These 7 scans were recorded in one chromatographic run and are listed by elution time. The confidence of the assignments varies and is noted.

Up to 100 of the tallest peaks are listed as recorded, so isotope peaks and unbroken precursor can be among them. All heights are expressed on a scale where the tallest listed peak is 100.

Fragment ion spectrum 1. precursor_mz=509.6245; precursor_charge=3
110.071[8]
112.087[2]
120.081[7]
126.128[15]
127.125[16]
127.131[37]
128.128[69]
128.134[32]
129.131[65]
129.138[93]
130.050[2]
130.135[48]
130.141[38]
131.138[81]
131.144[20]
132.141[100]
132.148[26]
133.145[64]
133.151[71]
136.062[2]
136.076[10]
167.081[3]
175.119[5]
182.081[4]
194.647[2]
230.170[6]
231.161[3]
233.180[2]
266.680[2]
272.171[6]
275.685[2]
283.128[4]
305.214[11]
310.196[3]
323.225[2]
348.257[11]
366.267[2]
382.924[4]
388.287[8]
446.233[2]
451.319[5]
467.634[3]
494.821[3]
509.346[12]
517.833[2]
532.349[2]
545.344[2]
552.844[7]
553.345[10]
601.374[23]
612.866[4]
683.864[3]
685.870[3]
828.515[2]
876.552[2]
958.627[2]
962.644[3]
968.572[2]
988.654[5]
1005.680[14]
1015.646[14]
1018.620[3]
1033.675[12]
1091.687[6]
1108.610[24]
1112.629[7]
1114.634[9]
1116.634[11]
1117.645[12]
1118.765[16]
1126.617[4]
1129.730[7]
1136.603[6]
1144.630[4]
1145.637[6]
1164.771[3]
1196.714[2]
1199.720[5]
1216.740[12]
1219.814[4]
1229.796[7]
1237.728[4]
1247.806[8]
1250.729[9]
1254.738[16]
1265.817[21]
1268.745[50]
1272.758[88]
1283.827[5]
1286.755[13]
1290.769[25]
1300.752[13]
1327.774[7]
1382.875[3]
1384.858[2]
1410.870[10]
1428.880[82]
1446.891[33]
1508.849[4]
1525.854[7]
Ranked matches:
1. [+304.2071]-RAS[+79.9663]K[+304.2071]LTY - 90%
Chemical formula: C53[13C]14H114N13[15N]4O20P; Backbone bonds with an ion: 5 of 6; Protein match: Ankrd40 protein (Ankrd40, A0A9K3Y7U6); Position in protein: 357-363
Assignments:
132.14	reporter ion
129.14	reporter ion
131.14	reporter ion
133.15	reporter ion
128.13	reporter ion
129.13	reporter ion
133.15	reporter ion
130.14	reporter ion
130.14	reporter ion
127.13	reporter ion
128.13	reporter ion
132.15	reporter ion
601.37	b3-H3PO4+
131.14	reporter ion
127.13	reporter ion
126.13	reporter ion
1033.68	b4-H3PO4+
305.21	whole tag
136.08	imm Y
1114.63	b4-NH3+
1247.81	b6-H3PO4+
1327.77	b6-H2O+
182.08	y1+
283.13	y2+
231.16	b1++
968.57	y6-H3PO4+
266.68	b2++
828.52	y4+
532.35	b2+
112.09	imm R-NH3

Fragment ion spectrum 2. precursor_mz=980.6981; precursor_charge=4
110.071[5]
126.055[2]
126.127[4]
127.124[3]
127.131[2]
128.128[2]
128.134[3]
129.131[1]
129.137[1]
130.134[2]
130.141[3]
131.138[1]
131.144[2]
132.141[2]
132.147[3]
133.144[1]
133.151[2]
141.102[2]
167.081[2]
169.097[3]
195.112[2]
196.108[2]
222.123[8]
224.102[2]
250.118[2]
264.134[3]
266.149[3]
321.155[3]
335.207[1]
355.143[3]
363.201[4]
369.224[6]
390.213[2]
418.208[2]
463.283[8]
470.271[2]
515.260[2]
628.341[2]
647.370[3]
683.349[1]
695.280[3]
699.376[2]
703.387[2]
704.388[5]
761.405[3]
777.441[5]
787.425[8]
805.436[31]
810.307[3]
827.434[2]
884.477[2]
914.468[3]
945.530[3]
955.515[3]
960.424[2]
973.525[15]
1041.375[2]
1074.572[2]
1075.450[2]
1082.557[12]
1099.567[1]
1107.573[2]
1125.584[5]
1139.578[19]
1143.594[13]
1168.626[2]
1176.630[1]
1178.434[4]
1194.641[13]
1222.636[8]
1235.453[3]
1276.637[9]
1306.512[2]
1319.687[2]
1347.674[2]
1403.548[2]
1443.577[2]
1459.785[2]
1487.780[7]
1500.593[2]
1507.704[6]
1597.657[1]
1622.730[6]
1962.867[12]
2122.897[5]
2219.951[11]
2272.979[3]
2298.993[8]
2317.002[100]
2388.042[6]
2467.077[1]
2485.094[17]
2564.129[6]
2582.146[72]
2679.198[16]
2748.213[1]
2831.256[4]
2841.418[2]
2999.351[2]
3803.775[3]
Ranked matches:
1. [+304.2071]-GTPSGTPATS[+79.9663]PPPAPPC[+57.0215]PQDDC[+57.0215]AHGPASQASATPPR - 99%
Chemical formula: C155[13C]7H253N46[15N]2O59PS2; Backbone bonds with an ion: 26 of 35; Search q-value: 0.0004; Protein match: Hamartin (Tsc1, Q9Z136); Position in protein: 385-420
Assignments:
2317.00	y22+
2582.15	y25+
805.44	b6+
1139.58	y12+
2485.09	y24+
2679.20	y26+
973.53	b8+
1143.59	b10-H3PO4+
1082.56	y11+
1962.87	y19+
2219.95	y21+
1276.64	y13+
2298.99	y22-H2O+
787.43	b6-H2O+
463.28	b2+
2388.04	y23+
2564.13	y25-H2O+
1507.70	y15+
369.22	y3+
1622.73	y16+
704.39	b5+
777.44	a6+
110.07	imm H
2122.90	y20+
126.13	reporter ion
363.20	internal PPPA
695.28	internal PPC[+57.0215]PQD
266.15	internal PPA
130.14	reporter ion
945.53	a8+
132.15	reporter ion
914.47	y9+
127.12	reporter ion
169.10	internal PA
955.52	b8-H2O+
355.14	internal PPC[+57.0215]
128.13	reporter ion
647.37	b4+
127.13	reporter ion
141.10	internal PA-CO
884.48	b7-H2O+
130.13	reporter ion
131.14	reporter ion
699.38	y7+
195.11	internal PP
628.34	y6+
133.15	reporter ion
827.43	y8+
128.13	reporter ion
1347.67	y14+
1074.57	b9+
132.14	reporter ion
470.27	y4+
129.13	reporter ion
129.14	reporter ion
2748.21	y27-H3PO4+
131.14	reporter ion
2467.08	y24-H2O+
133.14	reporter ion

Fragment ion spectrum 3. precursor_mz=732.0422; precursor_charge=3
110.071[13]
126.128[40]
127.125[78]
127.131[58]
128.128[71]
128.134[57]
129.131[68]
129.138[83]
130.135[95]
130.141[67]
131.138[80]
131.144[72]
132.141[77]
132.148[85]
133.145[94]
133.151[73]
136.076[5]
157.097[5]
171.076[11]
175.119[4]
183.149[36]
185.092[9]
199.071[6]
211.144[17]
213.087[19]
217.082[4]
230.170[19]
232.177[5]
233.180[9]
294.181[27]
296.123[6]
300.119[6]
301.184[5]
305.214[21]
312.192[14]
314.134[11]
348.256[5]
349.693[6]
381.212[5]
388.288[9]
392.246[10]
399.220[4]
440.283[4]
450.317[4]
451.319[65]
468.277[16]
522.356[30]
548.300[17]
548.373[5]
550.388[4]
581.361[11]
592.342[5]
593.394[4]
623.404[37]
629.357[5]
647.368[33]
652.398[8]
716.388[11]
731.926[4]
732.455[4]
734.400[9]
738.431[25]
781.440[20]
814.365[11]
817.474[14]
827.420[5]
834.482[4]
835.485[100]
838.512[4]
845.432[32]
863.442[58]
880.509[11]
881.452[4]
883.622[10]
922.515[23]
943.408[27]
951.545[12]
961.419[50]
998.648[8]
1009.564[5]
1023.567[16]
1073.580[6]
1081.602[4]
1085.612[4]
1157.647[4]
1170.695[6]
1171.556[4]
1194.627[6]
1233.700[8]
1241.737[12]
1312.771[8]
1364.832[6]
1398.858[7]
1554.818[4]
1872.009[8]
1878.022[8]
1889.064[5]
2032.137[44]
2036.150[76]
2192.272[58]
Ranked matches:
1. [+304.2071]-SSS[+79.9663]VSEPLTSPDTAK[+304.2071] - 65%
2. [+304.2071]-SS[+79.9663]SVSEPLTSPDTAK[+304.2071] - 35%
Same sequence; the site is what is uncertain.
Protein match: peptidylprolyl isomerase (Fkbp15, A0A8I5ZXY2); Position in protein: 319-333
Assignments (best match):
835.49	y5+
130.14	reporter ion
133.15	reporter ion
132.15	reporter ion
129.14	reporter ion
131.14	reporter ion
127.13	reporter ion
132.14	reporter ion
133.15	reporter ion
131.14	reporter ion
128.13	reporter ion
129.13	reporter ion
130.14	reporter ion
451.32	y1+
127.13	reporter ion
863.44	b6-H3PO4+
128.13	reporter ion
961.42	b6+
126.13	reporter ion
623.40	y3+
183.15	internal PL-CO
647.37	b4-H3PO4+
522.36	y2+
943.41	b6-H2O+
294.18	internal PLT-H2O
738.43	y4+
922.52	y6+
305.21	whole tag
213.09	internal PD
211.14	internal PL
548.30	b3-H3PO4+
1023.57	y7+
312.19	internal PLT
817.47	y5-H2O+
814.37	b5-H2O+
314.13	internal SEP
716.39	y11-H2O++
392.25	b1+
734.40	b5-H3PO4+
185.09	internal SP
1233.70	y9+
199.07	internal SE-H2O
1073.58	b8-H3PO4+
296.12	internal SEP-H2O
300.12	internal SPD
157.10	internal SP-CO
399.22	internal PLTS
217.08	internal SE
1171.56	b8+
Probable co-eluting peptide: [+304.2071]-YLAEVAAGDDK[+304.2071]K[+304.2071] (3+, m/z 731.43): b2+ 581.36, b3+ 652.40, b4+ 781.44, b5+ 880.51, y2+ 883.62, b6+ 951.55, y3+ 998.65, y5+ 1170.70, b9+ 1194.63, y6+ 1241.74, y7+ 1312.77

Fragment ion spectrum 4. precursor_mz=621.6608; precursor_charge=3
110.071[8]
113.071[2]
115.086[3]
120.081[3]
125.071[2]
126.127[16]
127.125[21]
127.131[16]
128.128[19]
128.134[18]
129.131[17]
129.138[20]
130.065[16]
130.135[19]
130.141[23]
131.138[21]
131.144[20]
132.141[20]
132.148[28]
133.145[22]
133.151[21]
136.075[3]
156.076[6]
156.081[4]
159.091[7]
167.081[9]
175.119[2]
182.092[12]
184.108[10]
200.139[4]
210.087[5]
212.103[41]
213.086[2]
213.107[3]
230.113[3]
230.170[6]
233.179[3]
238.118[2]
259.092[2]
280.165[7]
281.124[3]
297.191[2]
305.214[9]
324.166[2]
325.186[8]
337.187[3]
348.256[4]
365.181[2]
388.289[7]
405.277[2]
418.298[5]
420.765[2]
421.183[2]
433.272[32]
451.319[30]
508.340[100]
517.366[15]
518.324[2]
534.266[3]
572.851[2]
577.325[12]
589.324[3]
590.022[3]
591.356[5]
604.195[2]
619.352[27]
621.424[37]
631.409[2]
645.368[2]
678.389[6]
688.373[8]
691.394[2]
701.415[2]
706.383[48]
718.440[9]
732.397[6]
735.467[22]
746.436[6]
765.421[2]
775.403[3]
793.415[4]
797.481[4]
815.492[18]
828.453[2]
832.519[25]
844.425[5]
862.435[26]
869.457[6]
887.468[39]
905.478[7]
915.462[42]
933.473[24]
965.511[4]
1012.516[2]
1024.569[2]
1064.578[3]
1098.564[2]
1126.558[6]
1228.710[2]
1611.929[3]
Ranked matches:
1. [+304.2071]-QWSSS[+79.9663]APNLGK[+304.2071] - 98%
Chemical formula: C67[13C]14H130N17[15N]4O26P; Backbone bonds with an ion: 8 of 10; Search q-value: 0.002
Assignments:
508.34	y2+
706.38	b3+
212.10	internal PN
433.27	b1+
451.32	y1+
132.15	reporter ion
619.35	b2+
862.44	b5-H3PO4+
832.52	y5+
933.47	b6-H3PO4+
130.14	reporter ion
735.47	y4+
133.15	reporter ion
133.15	reporter ion
131.14	reporter ion
127.13	reporter ion
131.14	reporter ion
129.14	reporter ion
132.14	reporter ion
128.13	reporter ion
130.14	reporter ion
815.49	y5-NH3+
128.13	reporter ion
129.13	reporter ion
127.13	reporter ion
126.13	reporter ion
184.11	internal PN-CO
305.21	whole tag
718.44	y4-NH3+
688.37	b3-H2O+
325.19	internal PNL
159.09	imm W
678.39	a3+
591.36	a2+
793.42	b4+
213.11	internal PN 13C
775.40	b4-H2O+
405.28	a1+
765.42	a4+

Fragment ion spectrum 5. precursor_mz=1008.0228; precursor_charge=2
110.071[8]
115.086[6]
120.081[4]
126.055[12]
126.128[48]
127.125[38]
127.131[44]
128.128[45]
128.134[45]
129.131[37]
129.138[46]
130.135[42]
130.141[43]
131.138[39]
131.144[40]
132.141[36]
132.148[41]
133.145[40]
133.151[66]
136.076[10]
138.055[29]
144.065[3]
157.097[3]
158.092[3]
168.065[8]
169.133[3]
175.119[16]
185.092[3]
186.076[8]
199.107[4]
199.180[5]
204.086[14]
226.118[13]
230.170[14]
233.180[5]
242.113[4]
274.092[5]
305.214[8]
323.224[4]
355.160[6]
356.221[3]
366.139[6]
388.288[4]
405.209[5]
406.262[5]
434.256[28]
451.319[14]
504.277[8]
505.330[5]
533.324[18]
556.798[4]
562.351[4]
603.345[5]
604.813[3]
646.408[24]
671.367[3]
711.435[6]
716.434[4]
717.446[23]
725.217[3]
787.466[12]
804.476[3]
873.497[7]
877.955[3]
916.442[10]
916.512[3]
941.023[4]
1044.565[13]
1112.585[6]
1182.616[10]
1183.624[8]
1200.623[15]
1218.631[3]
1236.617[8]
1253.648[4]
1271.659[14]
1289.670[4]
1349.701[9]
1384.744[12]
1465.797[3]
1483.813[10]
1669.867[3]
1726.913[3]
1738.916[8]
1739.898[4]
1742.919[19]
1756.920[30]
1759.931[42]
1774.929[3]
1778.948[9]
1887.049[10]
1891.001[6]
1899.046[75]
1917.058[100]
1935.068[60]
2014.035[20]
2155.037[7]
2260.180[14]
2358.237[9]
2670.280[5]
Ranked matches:
1. [+304.2071]-EVLASS[+79.9663]QEALVVTER - 98%
Chemical formula: C77[13C]7H145N20[15N]2O32P; Backbone bonds with an ion: 13 of 14; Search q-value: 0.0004; Protein match: Gremlin (Grem2, D3ZXD0); Position in protein: 51-65
Assignments:
133.15	reporter ion
126.13	reporter ion
129.14	reporter ion
128.13	reporter ion
128.13	reporter ion
127.13	reporter ion
130.14	reporter ion
130.14	reporter ion
132.15	reporter ion
133.15	reporter ion
131.14	reporter ion
131.14	reporter ion
127.13	reporter ion
129.13	reporter ion
132.14	reporter ion
434.26	b1+
646.41	b3+
717.45	b4+
533.32	b2+
175.12	y1+
1200.62	y11-H3PO4+
1271.66	y12-H3PO4+
1044.57	y9+
787.47	y7+
1384.74	y13-H3PO4+
1483.81	y14-H3PO4+
305.21	whole tag
504.28	y4+
873.50	b6-H3PO4+
405.21	y3+
603.35	y5+
406.26	a1+
505.33	a2+
716.43	y6+
804.48	b5+
158.09	y1-NH3+
916.51	y8+

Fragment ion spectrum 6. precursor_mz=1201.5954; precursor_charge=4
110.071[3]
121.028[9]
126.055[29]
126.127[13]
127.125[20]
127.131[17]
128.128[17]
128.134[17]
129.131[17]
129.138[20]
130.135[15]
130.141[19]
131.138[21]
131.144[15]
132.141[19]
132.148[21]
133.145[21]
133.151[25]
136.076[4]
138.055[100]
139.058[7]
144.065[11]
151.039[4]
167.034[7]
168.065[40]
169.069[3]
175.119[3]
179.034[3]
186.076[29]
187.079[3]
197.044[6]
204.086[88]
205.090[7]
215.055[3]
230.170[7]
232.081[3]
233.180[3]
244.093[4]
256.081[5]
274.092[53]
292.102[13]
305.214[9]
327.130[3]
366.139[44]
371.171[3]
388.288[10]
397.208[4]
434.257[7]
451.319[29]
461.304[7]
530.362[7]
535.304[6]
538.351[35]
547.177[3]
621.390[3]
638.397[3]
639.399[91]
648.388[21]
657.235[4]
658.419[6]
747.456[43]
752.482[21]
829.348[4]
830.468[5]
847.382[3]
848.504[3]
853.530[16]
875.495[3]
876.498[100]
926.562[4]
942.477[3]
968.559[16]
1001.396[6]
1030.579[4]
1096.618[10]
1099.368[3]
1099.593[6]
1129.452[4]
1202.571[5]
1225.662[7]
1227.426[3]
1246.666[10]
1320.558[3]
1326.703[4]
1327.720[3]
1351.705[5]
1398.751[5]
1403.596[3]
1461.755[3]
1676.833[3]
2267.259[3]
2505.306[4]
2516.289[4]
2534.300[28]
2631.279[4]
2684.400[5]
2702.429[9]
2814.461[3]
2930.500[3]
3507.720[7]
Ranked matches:
1. [+304.2071]-ETLVEPGS[+79.9663]FSQQNGDQPK[+304.2071]PALDTGYETEQDTITSK[+304.2071] - 70%
2. [+304.2071]-ETLVEPGSFS[+79.9663]QQNGDQPK[+304.2071]PALDTGYETEQDTITSK[+304.2071] - 15%
3. [+304.2071]-ETLVEPGSFSQQNGDQPK[+304.2071]PALDT[+79.9663]GYETEQDTITSK[+304.2071] - 5%
Same sequence; the site is what is uncertain.
Assignments (best match):
876.50	b5+
639.40	y3+
747.46	b4+
538.35	y2+
451.32	y1+
133.15	reporter ion
132.15	reporter ion
752.48	y4+
133.15	reporter ion
648.39	b3+
131.14	reporter ion
127.13	reporter ion
129.14	reporter ion
130.14	reporter ion
132.14	reporter ion
128.13	reporter ion
129.13	reporter ion
128.13	reporter ion
127.13	reporter ion
853.53	y5+
968.56	y6+
130.14	reporter ion
131.14	reporter ion
126.13	reporter ion
1246.67	b9-H3PO4+
1096.62	y7+
2702.43	y19+
305.21	whole tag
434.26	b1+
530.36	internal PK[+304.2071]
1225.66	y8+
658.42	internal QPK[+304.2071]
535.30	b2+
1099.59	b8-H3PO4+
2631.28	b18+
397.21	internal PALD
1326.70	y9+
136.08	imm Y
926.56	internal PK[+304.2071]PALD
244.09	internal DQ
1030.58	b7+
848.50	a5+
1461.76	b11-H3PO4+
621.39	y3-H2O+

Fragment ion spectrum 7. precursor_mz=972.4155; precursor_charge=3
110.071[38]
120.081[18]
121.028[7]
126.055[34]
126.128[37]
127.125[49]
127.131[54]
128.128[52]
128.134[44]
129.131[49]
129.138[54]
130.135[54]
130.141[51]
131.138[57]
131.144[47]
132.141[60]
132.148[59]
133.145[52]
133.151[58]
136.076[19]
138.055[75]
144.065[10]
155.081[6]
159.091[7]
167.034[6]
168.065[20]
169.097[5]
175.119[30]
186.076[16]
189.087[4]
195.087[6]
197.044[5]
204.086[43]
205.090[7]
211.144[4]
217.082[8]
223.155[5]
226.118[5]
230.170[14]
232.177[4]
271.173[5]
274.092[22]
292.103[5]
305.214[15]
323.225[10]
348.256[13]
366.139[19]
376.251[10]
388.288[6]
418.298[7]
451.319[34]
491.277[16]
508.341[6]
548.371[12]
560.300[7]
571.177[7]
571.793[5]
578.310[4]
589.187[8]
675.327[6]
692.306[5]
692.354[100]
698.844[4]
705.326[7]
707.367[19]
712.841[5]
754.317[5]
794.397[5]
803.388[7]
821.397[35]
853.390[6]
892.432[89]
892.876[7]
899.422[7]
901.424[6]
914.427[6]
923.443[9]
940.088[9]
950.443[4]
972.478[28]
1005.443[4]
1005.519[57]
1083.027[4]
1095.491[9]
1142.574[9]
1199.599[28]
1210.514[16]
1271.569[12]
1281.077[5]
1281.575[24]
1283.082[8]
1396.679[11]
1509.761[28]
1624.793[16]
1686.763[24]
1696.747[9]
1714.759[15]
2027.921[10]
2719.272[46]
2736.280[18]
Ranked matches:
1. [+304.2071]-ADSFS[+79.9663]EGDDLS[+79.9663]QGHLAEPC[+57.0215]FLR - 85%
2. [+304.2071]-ADS[+79.9663]FSEGDDLS[+79.9663]QGHLAEPC[+57.0215]FLR - 10%
Same sequence; the site is what is uncertain.
Chemical formula: C112[13C]7H182N30[15N]2O47P2S; Backbone bonds with an ion: 10 of 21; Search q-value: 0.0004; Protein match: Brain-enriched guanylate kinase-associated protein (Begain, O88881); Position in protein: 492-513
Assignments (best match):
692.35	y5+
892.43	y7+
132.14	reporter ion
132.15	reporter ion
133.15	reporter ion
1005.52	y8+
131.14	reporter ion
127.13	reporter ion
129.14	reporter ion
130.14	reporter ion
128.13	reporter ion
133.15	reporter ion
130.14	reporter ion
129.13	reporter ion
127.13	reporter ion
131.14	reporter ion
128.13	reporter ion
110.07	imm H
126.13	reporter ion
821.40	y6+
175.12	y1+
1199.60	y10+
1509.76	y13-H3PO4+
707.37	b4-H2O+
120.08	imm F
1210.51	b9-H3PO4+
491.28	b2+
1624.79	y14-H3PO4+
305.21	whole tag
348.26	a1+
1396.68	y12-H3PO4+
376.25	b1+
1142.57	y9+
923.44	b6-H3PO4+
1095.49	b8-H3PO4+
560.30	b3-H2O+
803.39	y6-H2O+
675.33	y5-NH3+
195.09	internal GH
571.79	y9++
271.17	y2-NH3+
794.40	b5-H3PO4+
698.84	y12-H3PO4++
578.31	b3+

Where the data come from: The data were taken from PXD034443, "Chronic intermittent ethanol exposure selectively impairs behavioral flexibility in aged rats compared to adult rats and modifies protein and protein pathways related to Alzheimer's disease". Sample origin: Rattus norvegicus. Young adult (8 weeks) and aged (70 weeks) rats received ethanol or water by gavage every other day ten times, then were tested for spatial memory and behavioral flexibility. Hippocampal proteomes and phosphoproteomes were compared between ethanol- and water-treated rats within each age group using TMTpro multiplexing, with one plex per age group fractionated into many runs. Recorded for this sample: material: hippocampus; time: aged (70 weeks old at start); extract: phosphopeptide enrichment; tmt mix: ethanol gavage and water gavage rats; fraction: 4. The peptides come from proteins digested with trypsin. Instrument: Q Exactive HF.